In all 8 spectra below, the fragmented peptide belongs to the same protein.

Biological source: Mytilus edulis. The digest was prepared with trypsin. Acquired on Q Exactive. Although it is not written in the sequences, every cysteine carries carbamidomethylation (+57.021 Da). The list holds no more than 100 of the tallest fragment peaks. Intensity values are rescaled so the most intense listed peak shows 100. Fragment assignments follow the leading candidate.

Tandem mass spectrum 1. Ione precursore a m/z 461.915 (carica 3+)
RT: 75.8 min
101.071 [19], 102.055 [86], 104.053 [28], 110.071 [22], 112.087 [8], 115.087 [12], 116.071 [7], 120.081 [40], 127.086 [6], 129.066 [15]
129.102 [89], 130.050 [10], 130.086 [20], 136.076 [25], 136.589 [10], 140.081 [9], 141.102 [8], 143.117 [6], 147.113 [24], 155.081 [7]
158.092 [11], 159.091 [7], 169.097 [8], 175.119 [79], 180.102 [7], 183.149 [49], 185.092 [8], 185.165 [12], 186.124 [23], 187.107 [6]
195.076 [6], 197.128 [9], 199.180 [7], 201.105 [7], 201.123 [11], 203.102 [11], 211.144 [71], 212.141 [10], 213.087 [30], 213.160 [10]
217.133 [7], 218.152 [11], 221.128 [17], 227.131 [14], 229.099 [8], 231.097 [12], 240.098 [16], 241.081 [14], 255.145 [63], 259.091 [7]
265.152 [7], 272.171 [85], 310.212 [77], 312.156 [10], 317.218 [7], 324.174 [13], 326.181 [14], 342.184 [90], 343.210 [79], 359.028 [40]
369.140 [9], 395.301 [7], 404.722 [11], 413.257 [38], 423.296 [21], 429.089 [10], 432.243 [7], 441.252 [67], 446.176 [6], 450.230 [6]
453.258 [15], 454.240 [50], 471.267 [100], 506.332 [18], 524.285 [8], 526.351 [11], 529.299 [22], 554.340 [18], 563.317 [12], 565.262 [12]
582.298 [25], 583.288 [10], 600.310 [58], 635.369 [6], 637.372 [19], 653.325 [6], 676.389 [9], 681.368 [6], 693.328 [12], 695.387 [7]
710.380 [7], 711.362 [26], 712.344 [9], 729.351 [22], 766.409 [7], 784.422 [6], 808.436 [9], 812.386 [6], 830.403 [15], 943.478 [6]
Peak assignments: 175.119 = y1; 272.171 = y2; 136.589 = y2++; 343.210 = y3; 471.267 = y4; 600.310 = y5; 729.351 = y6; 830.403 = y7; 943.478 = y8; 229.099 = b2; 342.184 = b3; 441.252 = b4; 554.340 = b5; 784.422 = b7; 158.092 = y1-NH3; 255.145 = y2-NH3; 326.181 = y3-NH3; 453.258 = y4-H2O; 454.240 = y4-NH3; 582.298 = y5-H2O; 583.288 = y5-NH3; 812.386 = y7-H2O; 324.174 = b3-H2O; 637.372 = b6-H2O; 766.409 = b7-H2O; 201.105 = a2; 413.257 = a4; 141.102 = internal AP-CO; 169.097 = internal AP; 183.149 = internal PL-CO; 185.165 = internal LV-CO; 203.102 = internal TE-CO; 211.144 = internal PL; 213.087 = internal TE-H2O; 213.160 = internal LV; 231.097 = internal TE; 241.081 = internal EE-H2O; 259.091 = internal EE; 310.212 = internal PLV; 423.296 = internal PLVI; 101.071 = Q immonium; 102.055 = E immonium; 104.053 = M immonium; 112.087 = R-NH3 immonium
Sequences that fit:
* MPLVITEEQAPR (99%)

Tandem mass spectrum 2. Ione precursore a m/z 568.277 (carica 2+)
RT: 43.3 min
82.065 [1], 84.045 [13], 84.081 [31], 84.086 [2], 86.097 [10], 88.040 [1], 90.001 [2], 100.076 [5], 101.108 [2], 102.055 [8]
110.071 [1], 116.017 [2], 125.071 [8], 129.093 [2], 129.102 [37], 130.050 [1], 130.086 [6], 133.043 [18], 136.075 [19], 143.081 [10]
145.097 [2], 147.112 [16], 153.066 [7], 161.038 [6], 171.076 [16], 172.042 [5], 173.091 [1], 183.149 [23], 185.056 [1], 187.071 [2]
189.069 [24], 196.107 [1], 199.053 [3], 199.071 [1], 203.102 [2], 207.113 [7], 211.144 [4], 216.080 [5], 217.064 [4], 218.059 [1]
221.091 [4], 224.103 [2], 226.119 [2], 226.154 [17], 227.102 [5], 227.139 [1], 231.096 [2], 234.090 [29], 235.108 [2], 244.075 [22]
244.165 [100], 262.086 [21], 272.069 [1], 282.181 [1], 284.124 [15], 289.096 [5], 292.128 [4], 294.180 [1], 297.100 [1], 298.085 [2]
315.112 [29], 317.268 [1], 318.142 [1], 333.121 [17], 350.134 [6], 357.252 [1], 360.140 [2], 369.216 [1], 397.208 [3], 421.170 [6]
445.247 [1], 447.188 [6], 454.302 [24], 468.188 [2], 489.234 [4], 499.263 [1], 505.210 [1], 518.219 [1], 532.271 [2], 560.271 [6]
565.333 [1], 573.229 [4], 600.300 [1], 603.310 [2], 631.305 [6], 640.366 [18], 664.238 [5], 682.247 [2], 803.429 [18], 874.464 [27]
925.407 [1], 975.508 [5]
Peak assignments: 147.112 = y1; 244.165 = y2; 357.252 = y3; 454.302 = y4; 640.366 = y6; 803.429 = y7; 874.464 = y8; 975.508 = y9; 262.086 = b2; 333.121 = b3; 682.247 = b6; 129.102 = y1-H2O; 130.086 = y1-NH3; 226.154 = y2-H2O; 227.139 = y2-NH3; 565.333 = y5-H2O; 244.075 = b2-H2O; 315.112 = b3-H2O; 664.238 = b6-H2O; 133.043 = a1; 234.090 = a2; 145.097 = internal TA-CO; 173.091 = internal TA; 183.149 = internal PI-CO; 187.071 = internal GE; 207.113 = internal AY-CO; 211.144 = internal PI; 221.091 = internal YG; 227.102 = internal EP; 235.108 = internal AY; 284.124 = internal GEP; 292.128 = internal AYG; 350.134 = internal YGE; 397.208 = internal GEPI; 421.170 = internal AYGE; 447.188 = internal YGEP; 84.045 = E-H2O immonium; 84.081 = K-NH3 immonium; 86.097 = L/I immonium; 101.108 = K immonium; 102.055 = E immonium; 136.075 = Y immonium
Sequences that fit:
* CTAYGEPIPK (99%)

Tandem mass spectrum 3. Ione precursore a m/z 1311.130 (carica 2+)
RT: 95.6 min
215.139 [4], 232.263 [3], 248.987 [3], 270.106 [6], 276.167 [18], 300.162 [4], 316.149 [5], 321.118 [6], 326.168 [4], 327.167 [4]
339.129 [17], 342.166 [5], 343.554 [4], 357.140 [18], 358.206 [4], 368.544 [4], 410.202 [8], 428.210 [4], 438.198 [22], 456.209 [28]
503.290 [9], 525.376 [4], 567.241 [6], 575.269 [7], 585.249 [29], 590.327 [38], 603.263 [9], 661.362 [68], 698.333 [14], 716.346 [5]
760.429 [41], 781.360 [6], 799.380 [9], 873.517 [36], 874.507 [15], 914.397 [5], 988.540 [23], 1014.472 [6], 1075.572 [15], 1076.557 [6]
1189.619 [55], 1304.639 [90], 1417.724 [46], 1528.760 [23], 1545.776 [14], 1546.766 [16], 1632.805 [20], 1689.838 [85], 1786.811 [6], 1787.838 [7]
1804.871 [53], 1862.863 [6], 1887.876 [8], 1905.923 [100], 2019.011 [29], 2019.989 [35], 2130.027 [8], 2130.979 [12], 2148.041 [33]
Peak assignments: 276.167 = y2; 503.290 = y4; 590.327 = y5; 661.362 = y6; 760.429 = y7; 873.517 = y8; 988.540 = y9; 1075.572 = y10; 1189.619 = y11; 1304.639 = y12; 1417.724 = y13; 1545.776 = y14; 1632.805 = y15; 1689.838 = y16; 1804.871 = y17; 1905.923 = y18; 2019.011 = y19; 2148.041 = y20; 603.263 = b6; 716.346 = b7; 358.206 = y3-NH3; 1528.760 = y14-NH3; 1787.838 = y17-NH3; 2130.027 = y20-H2O; 270.106 = b3-H2O; 357.140 = b4-H2O; 456.209 = b5-H2O; 585.249 = b6-H2O; 698.333 = b7-H2O; 799.380 = b8-H2O; 575.269 = a6; 215.139 = internal IT; 316.149 = internal SVE
Sequences that fit:
* EGTSVEITDGSQIDNSDIVASQVTR (99%)

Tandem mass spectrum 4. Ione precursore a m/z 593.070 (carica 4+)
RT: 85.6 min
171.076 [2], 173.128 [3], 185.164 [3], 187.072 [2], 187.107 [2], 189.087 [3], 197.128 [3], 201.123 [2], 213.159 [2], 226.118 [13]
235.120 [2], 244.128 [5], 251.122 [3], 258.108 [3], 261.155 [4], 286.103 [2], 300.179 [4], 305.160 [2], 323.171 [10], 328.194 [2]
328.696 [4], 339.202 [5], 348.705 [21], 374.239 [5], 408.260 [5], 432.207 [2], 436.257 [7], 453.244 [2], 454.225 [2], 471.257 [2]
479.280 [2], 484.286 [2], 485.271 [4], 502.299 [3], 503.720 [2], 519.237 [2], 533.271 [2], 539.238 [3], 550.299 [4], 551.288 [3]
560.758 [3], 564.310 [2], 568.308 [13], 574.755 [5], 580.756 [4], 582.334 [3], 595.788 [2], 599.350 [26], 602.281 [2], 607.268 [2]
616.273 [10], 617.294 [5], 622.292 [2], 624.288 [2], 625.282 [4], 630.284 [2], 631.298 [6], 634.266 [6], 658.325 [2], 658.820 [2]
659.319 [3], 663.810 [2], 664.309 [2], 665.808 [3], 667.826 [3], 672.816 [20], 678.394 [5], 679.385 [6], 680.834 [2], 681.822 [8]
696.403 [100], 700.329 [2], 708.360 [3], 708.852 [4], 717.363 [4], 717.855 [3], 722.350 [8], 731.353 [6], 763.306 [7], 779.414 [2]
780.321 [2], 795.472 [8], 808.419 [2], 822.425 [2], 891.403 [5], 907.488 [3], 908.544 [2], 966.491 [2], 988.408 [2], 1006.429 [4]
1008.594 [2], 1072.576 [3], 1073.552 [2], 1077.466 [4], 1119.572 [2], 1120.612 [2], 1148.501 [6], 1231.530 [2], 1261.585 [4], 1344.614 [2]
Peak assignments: 261.155 = y2; 374.239 = y3; 502.299 = y4; 599.350 = y5; 300.179 = y5++; 696.403 = y6; 348.705 = y6++; 795.472 = y7; 189.087 = b2; 432.207 = b4; 519.237 = b5; 634.266 = b6; 763.306 = b7; 891.403 = b8; 1006.429 = b9; 503.720 = b9++; 1077.466 = b10; 539.238 = b10++; 1148.501 = b11; 574.755 = b11++; 1261.585 = b12; 631.298 = b12++; 681.822 = b13++; 731.353 = b14++; 244.128 = y2-NH3; 484.286 = y4-H2O; 485.271 = y4-NH3; 171.076 = b2-H2O; 286.103 = b3-H2O; 251.122 = b5-H2O++; 622.292 = b12-H2O++; 1344.614 = b13-H2O; 672.816 = b13-H2O++; 722.350 = b14-H2O++; 173.128 = internal TV-CO; 185.164 = internal VL-CO; 187.072 = internal DA; 197.128 = internal VP; 201.123 = internal TV; 213.159 = internal VL; 226.118 = internal PQ; 258.108 = internal DAA; 323.171 = internal PPQ; 339.202 = internal PQI; 436.257 = internal PPQI; 453.244 = internal PQIN; 550.299 = internal PPQIN
Sequences that fit:
* STDKSDEKDAALTVLVPPQINK (99%)

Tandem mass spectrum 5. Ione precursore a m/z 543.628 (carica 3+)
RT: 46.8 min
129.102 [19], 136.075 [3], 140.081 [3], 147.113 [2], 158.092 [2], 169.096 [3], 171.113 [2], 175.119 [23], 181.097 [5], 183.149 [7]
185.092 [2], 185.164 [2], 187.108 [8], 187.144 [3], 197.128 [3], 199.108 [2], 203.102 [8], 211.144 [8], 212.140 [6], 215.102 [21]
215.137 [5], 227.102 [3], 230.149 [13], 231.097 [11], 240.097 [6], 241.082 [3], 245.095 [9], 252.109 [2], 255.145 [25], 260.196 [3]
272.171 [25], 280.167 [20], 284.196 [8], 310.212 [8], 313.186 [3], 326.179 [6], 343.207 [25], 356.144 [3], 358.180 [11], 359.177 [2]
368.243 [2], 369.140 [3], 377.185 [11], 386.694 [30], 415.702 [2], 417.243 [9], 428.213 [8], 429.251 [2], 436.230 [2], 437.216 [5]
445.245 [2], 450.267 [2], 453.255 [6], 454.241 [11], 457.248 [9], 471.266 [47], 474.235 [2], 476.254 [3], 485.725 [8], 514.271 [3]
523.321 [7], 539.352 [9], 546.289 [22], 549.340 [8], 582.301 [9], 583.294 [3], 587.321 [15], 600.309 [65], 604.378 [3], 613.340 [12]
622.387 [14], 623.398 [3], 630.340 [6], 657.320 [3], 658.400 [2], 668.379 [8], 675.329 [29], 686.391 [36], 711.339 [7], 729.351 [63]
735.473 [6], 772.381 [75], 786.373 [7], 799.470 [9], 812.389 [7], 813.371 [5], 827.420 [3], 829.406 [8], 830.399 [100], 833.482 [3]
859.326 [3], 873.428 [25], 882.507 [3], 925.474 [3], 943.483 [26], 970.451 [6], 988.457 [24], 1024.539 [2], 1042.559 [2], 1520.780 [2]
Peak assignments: 175.119 = y1; 272.171 = y2; 343.207 = y3; 471.266 = y4; 600.309 = y5; 729.351 = y6; 830.399 = y7; 415.702 = y7++; 943.483 = y8; 1042.559 = y9; 230.149 = b2; 377.185 = b3; 474.235 = b4; 587.321 = b5; 686.391 = b6; 799.470 = b7; 158.092 = y1-NH3; 255.145 = y2-NH3; 326.179 = y3-NH3; 453.255 = y4-H2O; 454.241 = y4-NH3; 582.301 = y5-H2O; 711.339 = y6-H2O; 812.389 = y7-H2O; 813.371 = y7-NH3; 925.474 = y8-H2O; 1024.539 = y9-H2O; 212.140 = b2-H2O; 313.186 = b3-CH4SO; 359.177 = b3-H2O; 523.321 = b5-CH4SO; 622.387 = b6-CH4SO; 668.379 = b6-H2O; 735.473 = b7-CH4SO; 882.507 = b8-H2O; 169.096 = internal AP; 183.149 = internal PL-CO; 187.144 = internal IT-CO; 197.128 = internal IT-H2O; 203.102 = internal TE-CO; 211.144 = internal PL; 215.137 = internal IT; 231.097 = internal TE; 245.095 = internal M[+15.9949]P; 310.212 = internal PLV; 358.180 = internal M[+15.9949]PL; 457.248 = internal M[+15.9949]PLV
Sequences that fit:
* TKM[+15.9949]PLVITEEQAPR (99%)

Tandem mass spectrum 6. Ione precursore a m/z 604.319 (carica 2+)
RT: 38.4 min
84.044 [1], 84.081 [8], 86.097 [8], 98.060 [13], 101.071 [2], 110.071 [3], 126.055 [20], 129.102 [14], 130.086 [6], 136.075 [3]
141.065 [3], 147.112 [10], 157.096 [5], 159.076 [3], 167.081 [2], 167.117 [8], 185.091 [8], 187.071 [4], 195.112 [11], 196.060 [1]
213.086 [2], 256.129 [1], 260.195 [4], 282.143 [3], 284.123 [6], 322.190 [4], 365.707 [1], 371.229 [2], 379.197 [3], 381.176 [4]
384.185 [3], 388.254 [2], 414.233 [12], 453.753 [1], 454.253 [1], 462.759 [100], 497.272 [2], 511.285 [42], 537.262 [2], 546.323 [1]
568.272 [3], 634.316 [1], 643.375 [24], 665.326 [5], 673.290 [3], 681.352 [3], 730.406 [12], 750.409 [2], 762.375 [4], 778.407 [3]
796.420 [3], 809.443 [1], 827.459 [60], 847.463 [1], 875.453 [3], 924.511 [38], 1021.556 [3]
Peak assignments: 147.112 = y1; 260.195 = y2; 388.254 = y3; 546.323 = y5; 643.375 = y6; 322.190 = y6++; 730.406 = y7; 365.707 = y7++; 827.459 = y8; 414.233 = y8++; 924.511 = y9; 462.759 = y9++; 1021.556 = y10; 511.285 = y10++; 187.071 = b2; 284.123 = b3; 381.176 = b4; 129.102 = y1-H2O; 130.086 = y1-NH3; 371.229 = y3-NH3; 809.443 = y8-H2O; 453.753 = y9-H2O++; 159.076 = a2; 256.129 = a3; 157.096 = internal PS-CO; 167.081 = internal PS-H2O; 167.117 = internal PP-CO; 185.091 = internal PS; 195.112 = internal PP; 213.086 = internal DP; 282.143 = internal PPS; 379.197 = internal PPPS; 384.185 = internal PSAQ; 497.272 = internal PSAQL; 537.262 = internal PPSPSA; 568.272 = internal PSPSAQ; 84.044 = Q-NH3 immonium; 84.081 = K-NH3 immonium; 86.097 = L/I immonium; 101.071 = Q immonium; 454.253 = y9-H2O++ M+1
Sequences that fit:
* ADPPPSPSAQLK (99%)

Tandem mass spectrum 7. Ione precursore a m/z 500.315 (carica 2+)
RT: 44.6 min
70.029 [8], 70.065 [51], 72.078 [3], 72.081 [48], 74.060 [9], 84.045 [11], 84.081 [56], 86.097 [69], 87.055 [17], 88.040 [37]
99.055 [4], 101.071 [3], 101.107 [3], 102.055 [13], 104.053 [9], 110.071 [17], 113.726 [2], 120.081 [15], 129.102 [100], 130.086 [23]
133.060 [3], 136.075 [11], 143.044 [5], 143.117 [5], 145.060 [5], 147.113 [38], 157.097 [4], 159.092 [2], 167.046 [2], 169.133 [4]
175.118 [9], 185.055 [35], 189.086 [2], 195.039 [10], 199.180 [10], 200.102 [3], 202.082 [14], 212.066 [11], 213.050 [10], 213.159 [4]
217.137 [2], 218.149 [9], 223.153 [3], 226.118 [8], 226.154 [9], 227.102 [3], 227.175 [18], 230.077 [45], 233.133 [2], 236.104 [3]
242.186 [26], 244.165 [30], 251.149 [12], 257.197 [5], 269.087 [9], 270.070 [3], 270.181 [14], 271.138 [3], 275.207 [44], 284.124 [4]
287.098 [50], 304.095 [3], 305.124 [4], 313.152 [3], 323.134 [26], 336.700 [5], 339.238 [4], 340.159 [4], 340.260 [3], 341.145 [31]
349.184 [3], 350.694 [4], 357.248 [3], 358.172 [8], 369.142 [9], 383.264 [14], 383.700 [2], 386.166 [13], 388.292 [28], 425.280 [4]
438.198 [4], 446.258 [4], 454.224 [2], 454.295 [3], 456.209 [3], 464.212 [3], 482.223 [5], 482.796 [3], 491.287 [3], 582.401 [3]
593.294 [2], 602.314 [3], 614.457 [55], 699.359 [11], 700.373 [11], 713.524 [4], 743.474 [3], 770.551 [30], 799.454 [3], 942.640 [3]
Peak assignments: 147.113 = y1; 275.207 = y2; 388.292 = y3; 614.457 = y5; 713.524 = y6; 770.551 = y7; 230.077 = b2; 287.098 = b3; 386.166 = b4; 129.102 = y1-H2O; 130.086 = y1-NH3; 257.197 = y2-H2O; 212.066 = b2-H2O; 213.050 = b2-NH3; 269.087 = b3-H2O; 270.070 = b3-NH3; 369.142 = b4-NH3; 482.223 = b5-NH3; 88.040 = a1; 202.082 = a2; 358.172 = a4; 157.097 = internal GV; 199.180 = internal LI-CO; 213.159 = internal VL; 227.175 = internal LI; 242.186 = internal IK; 270.181 = internal GVL; 271.138 = internal NGV; 340.260 = internal LII; 383.264 = internal GVLI; 72.081 = V immonium; 84.081 = K-NH3 immonium; 86.097 = L/I immonium; 87.055 = N immonium; 101.107 = K immonium
Sequences that fit:
* DNGVLIIKK (99%)

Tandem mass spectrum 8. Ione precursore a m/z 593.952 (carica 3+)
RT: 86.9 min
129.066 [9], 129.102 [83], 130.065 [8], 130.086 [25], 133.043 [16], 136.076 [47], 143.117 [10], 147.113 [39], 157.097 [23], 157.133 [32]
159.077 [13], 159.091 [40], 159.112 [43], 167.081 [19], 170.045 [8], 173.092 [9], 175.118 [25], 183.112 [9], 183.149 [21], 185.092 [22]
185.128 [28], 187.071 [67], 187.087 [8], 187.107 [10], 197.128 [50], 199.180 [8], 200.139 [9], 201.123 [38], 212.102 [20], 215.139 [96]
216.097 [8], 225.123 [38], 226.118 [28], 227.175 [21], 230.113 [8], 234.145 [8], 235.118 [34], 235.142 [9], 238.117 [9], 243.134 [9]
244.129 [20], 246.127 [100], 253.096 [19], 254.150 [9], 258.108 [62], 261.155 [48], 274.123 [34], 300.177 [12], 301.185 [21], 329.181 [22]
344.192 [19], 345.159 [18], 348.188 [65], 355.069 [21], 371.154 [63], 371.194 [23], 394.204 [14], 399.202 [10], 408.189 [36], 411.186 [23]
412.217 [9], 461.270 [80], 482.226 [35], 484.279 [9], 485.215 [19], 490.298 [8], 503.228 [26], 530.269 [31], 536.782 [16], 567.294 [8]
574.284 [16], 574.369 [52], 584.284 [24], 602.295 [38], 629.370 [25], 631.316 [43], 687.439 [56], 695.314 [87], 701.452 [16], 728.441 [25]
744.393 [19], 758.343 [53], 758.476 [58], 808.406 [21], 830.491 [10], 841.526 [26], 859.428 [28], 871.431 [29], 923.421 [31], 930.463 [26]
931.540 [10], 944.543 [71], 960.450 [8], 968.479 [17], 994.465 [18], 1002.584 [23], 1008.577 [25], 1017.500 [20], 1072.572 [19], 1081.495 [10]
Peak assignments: 147.113 = y1; 261.155 = y2; 408.189 = y3; 695.314 = y5; 808.406 = y6; 923.421 = y7; 994.465 = y8; 1081.495 = y9; 274.123 = b2; 345.159 = b3; 503.228 = b5; 602.295 = b6; 129.102 = y1-H2O; 130.086 = y1-NH3; 244.129 = y2-NH3; 344.192 = y3-CH4SO; 530.269 = y4-CH4SO; 631.316 = y5-CH4SO; 859.428 = y7-CH4SO; 930.463 = y8-CH4SO; 1017.500 = y9-CH4SO; 485.215 = b5-H2O; 584.284 = b6-H2O; 133.043 = a1; 246.127 = a2; 212.102 = internal ATG-H2O; 230.113 = internal ATG; 254.150 = internal GVP; 329.181 = internal ATGV; 371.154 = internal PSAD; 159.091 = W immonium
Sequences that fit:
* CIATGVPSADITWM[+15.9949]NK (99%)
Another precursor seems to contribute: ELGEALILSNK [z=2] - 243.134 = b2; 348.188 = y3; 461.270 = y4; 687.439 = y6; 758.476 = y7; 944.543 = y9

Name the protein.
NCAM (MEDL_9544, A0A8S3QLI7).

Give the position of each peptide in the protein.
TKMPLVITEEQAPR (109-122), MPLVITEEQAPR (111-122), DNGVLIIKK (256-264), STDKSDEKDAALTVLVPPQINK (279-300), CTAYGEPIPK (316-325), EGTSVEITDGSQIDNSDIVASQVTR (331-355), CIATGVPSADITWMNK (423-438), ADPPPSPSAQLK (501-512).

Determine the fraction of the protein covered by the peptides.
In residues: 108 of 566, or 19%.